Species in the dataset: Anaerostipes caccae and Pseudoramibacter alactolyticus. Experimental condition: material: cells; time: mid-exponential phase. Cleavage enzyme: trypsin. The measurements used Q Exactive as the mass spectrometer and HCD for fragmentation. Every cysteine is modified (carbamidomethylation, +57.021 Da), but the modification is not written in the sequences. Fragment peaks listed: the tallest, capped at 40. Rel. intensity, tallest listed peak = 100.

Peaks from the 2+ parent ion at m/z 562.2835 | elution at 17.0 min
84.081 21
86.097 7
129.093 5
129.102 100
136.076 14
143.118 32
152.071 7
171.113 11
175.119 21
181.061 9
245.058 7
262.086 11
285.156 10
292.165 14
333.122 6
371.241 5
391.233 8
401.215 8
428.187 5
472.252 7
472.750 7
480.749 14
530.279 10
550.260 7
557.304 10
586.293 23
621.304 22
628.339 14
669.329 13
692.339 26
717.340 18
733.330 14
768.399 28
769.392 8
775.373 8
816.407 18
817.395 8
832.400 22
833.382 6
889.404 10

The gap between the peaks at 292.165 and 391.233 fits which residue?
Taking the difference yields 99.068, in agreement with valine (V), residue mass 99.068.

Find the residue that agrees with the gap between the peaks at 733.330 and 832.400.
The spacing of 99.070 matches valine (V), whose residue mass is 99.068.

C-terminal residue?
Arginine, written R.

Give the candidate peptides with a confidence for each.
YKVM[+15.9949]NAPER
Confidence: very high, 99%
Other candidates: n/a

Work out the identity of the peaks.
y7-CH4SO	768.40
y5	586.29
y7	832.40
y1	175.12
immonium K-NH3	84.08
b2	292.17
immonium Y	136.08
y6	733.33
y8^2	480.75
y6-CH4SO	669.33
parent-CH4SO^2	530.28
b3	391.23
y3	401.22
y4	472.25
int M[+15.9949]NA	333.12

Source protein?
Electron transfer flavoprotein FAD-binding domain protein (etfA, B0MCR0, Anaerostipes caccae), residues 229 to 237.

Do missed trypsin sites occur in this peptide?
1 missed, following K2.

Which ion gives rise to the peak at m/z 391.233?
The signal at m/z 391.233 is annotated b3: the first 3 residues (YKV), charge 1+.